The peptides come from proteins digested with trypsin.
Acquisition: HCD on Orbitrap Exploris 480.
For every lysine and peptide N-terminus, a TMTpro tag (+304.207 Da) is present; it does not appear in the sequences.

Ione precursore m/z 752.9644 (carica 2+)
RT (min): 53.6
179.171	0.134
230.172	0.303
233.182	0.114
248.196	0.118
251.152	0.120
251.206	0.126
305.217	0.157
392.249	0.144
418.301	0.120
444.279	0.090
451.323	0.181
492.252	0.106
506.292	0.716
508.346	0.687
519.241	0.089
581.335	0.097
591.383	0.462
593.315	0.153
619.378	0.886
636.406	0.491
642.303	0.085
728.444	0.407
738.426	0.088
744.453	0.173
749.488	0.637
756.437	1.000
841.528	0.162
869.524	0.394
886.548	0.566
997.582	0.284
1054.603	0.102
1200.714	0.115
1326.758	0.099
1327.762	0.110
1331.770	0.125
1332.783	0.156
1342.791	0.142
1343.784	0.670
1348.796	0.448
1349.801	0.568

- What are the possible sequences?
  - SNIHLQGK - high, 99%

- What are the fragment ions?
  {"y1": 451.32, "y2": 508.35, "y3": 636.41, "y4": 749.49, "y5": 886.55, "b1": 392.25, "b2": 506.29, "b3": 619.38, "b4": 756.44, "b5": 869.52, "b6": 997.58, "b7": 1054.60, "b4-H2O": 738.43, "a3": 591.38, "a4": 728.44, "a5": 841.53, "precursor-NH3++": 744.45, "internal IH": 251.15, "intact tag": 305.22}

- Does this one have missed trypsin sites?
  None were missed.

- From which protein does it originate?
  Ryanodine receptor 2 (Ryr2, E9Q401), residues 3510 to 3517.

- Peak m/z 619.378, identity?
  At m/z 619.378 the ion is b3, which denotes the first 3 residues (SNI), charge 1+.